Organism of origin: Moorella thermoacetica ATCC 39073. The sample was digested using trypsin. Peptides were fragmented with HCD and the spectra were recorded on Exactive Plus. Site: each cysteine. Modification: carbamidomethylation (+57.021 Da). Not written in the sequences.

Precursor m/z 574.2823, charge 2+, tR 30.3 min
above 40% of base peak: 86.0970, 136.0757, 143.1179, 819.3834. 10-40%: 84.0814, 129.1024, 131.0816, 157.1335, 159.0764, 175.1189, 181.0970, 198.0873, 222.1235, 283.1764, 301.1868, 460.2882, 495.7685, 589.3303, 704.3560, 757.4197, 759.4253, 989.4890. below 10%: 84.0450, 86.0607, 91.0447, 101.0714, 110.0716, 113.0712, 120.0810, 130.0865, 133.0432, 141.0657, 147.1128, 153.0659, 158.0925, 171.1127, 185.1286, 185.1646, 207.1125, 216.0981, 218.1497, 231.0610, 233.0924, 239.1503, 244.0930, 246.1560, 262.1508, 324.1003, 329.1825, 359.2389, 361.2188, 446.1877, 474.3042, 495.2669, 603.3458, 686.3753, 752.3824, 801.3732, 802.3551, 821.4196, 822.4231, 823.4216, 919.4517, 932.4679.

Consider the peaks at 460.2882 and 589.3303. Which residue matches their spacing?
The gap amounts to 129.0421; the matching residue is glutamate (E) at residue mass 129.0426.

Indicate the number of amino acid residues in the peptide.
The peptide is 11 residues long.

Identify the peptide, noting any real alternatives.
GTGIDDETLAR
Probability correct: 99%

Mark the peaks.
- immonium E-H2O, 84.0450
- immonium L/I, 86.0970
- a2, 131.0816
- b2-H2O, 141.0657
- GI-CO internal, 143.1179
- LA-CO internal, 157.1335
- y1-NH3, 158.0925
- b2, 159.0764
- GI internal, 171.1127
- y1, 175.1189
- LA internal, 185.1286
- b3-H2O, 198.0873
- b3, 216.0981
- DD internal, 231.0610
- y2, 246.1560
- a4, 301.1868
- b4, 329.1825
- y3, 359.2389
- y4, 460.2882
- y5, 589.3303
- y6, 704.3560
- y7-H2O, 801.3732
- y7-NH3, 802.3551
- y7, 819.3834
- y8, 932.4679
- y9, 989.4890

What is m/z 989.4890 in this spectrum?
m/z 989.4890, ion y9, the last 9 residues (GIDDETLAR), charge 1+.

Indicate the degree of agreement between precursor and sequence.
A theoretical m/z of 574.2831 puts the error at -1.4 ppm.

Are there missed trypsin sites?
No, none.